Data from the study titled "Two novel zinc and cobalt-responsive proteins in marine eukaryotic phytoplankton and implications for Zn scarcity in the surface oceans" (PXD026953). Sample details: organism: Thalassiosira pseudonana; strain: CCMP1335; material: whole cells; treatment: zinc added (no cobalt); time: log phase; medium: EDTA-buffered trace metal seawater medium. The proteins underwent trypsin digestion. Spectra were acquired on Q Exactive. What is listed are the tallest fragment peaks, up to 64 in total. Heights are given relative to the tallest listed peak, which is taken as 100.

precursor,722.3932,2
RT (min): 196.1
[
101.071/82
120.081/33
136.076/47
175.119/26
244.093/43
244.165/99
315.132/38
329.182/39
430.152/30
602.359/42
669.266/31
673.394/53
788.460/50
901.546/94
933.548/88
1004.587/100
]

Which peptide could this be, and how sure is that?
#1 DAQDILSVVQSLR	firm

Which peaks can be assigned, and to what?
mz,ion
175.119,y1
602.359,y5
788.460,y7
901.546,y8
315.132,b3
430.152,b4
329.182,int. QSL
101.071,immonium Q

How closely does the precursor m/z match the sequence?
From the calculated m/z, 722.3937, an error of -0.7 ppm follows.